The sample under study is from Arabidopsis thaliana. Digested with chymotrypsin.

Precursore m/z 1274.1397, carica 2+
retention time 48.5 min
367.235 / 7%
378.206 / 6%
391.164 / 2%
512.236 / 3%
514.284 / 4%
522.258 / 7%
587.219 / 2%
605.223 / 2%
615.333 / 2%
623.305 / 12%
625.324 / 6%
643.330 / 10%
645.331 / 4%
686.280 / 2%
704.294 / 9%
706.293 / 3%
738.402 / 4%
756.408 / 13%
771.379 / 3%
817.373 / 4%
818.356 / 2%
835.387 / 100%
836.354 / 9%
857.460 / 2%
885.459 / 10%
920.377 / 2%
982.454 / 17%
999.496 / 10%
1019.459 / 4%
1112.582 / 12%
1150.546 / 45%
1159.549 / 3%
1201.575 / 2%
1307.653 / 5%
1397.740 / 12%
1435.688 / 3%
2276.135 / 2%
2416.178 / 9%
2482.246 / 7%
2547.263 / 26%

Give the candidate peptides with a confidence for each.
AVTIEEIENIERPAFPDTGSM(+15.99)VL
Posterior probability: 99%

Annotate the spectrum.
- y3, 378.206
- y5, 522.258
- y6, 623.305
- y8, 835.387
- y9, 982.454
- y11, 1150.546
- y13, 1435.688
- y20, 2276.135
- b5, 514.284
- b6, 643.330
- b7, 756.408
- b8, 885.459
- b9, 999.496
- b10, 1112.582
- b12, 1397.740
- b22, 2416.178
- y8-H2O, 817.373
- b4-H2O, 367.235
- b6-H2O, 625.324
- b7-H2O, 738.402
- a6, 615.333
- a8, 857.460
- prec, 2547.263
- int GSM(+15.99)V, 391.164
- int PDTGSM(+15.99), 605.223

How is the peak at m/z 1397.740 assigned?
m/z 1397.740 represents b12, namely the first 12 residues (AVTIEEIENIER), charge 1+.

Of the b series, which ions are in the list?
b5, b6, b7, b8, b9, b10, b12 and b22.

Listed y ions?
y3, y5, y6, y8, y9, y11, y13 and y20.

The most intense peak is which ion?
Peak m/z 835.387 -> y8: the last 8 residues (PDTGSMVL), charge 1+.